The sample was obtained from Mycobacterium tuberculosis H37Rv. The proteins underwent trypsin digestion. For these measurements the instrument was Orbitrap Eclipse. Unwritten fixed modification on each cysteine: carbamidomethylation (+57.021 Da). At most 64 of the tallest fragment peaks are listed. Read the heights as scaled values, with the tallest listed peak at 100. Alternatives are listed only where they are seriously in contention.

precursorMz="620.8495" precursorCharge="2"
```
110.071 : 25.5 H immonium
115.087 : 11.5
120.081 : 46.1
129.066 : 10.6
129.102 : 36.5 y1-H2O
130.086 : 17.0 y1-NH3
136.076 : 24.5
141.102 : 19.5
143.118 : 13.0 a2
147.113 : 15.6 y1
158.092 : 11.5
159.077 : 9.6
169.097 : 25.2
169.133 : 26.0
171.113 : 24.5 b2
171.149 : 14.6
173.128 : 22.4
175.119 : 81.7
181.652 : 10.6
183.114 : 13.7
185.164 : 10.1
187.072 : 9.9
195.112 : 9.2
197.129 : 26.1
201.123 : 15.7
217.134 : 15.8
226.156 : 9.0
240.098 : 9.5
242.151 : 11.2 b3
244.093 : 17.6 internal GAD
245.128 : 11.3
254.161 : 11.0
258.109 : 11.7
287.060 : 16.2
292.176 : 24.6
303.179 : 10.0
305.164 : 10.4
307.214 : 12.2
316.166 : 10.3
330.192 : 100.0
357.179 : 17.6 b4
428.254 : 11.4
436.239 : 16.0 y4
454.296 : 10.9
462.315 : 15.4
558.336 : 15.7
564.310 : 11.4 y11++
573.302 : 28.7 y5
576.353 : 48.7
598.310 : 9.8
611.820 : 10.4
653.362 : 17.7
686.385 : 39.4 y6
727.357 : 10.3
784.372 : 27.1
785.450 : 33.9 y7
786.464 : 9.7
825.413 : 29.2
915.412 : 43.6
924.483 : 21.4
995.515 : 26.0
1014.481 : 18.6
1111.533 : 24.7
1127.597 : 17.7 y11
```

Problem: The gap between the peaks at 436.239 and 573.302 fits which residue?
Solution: The spacing of 137.063 matches histidine (H), whose residue mass is 137.059.

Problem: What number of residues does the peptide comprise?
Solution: It has 12 residues.

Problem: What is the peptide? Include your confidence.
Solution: LGADVVLHSTTK - almost certain
Probable second peptide in the scan: KPVMGETGGAHR/2 at m/z 620.32, with y1 175.119, b2 226.156, y6 598.310, y8 784.372, y9 915.412, y10 1014.481, y11 1111.533